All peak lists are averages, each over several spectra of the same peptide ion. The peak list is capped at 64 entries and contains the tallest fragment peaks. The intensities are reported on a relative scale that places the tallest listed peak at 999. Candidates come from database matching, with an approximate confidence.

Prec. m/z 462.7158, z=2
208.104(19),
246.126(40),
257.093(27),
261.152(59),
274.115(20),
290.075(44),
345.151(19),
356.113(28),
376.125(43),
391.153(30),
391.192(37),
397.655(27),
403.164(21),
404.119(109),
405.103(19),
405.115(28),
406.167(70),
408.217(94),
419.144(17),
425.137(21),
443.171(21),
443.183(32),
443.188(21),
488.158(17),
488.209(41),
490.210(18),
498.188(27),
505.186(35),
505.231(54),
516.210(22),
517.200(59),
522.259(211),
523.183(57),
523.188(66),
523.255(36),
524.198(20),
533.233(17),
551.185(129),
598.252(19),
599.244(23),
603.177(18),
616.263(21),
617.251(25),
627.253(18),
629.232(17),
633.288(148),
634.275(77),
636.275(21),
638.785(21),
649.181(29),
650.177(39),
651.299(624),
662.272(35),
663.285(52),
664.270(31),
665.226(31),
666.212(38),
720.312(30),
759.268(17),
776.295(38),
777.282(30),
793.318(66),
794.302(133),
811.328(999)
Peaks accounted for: 261.15 [y2 +NK], 408.22 [y3 +F], 522.26 [y4 +N], 651.30 [y5 +E], 811.33 [y6 +C[Carbamidomethyl]], 406.17 [y6^2], 274.12 [b2 +LC[Carbamidomethyl]], 517.20 [b4 +EN], 664.27 [b5 +F], 391.19 [y3-17], 505.23 [y4-17], 633.29 [y5-18], 634.28 [y5-17], 793.32 [y6-18], 794.30 [y6-17], 397.66 [y6-17^2], 246.13 [a2], 636.28 [a5], 290.08 [int(C[Carbamidomethyl]E)], 391.15 [int(ENF)], 404.12 [int(C[Carbamidomethyl]EN)], 551.19 [int(C[Carbamidomethyl]ENF)], 405.12 [int(C[Carbamidomethyl]EN) 13C], 523.26 [y4 13C]
Likeliest peptide: LC[Carbamidomethyl]ENFNK (99%)
PTMs: carbamidomethylation on C2 | Theoretical neutral mass: 923.4171 Da | Share of listed intensity explained: 74% | Bond coverage: 5 of 6 | Order taken from the database: N6-K7

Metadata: The specimen is from Zea mays. Fragmentation | CID.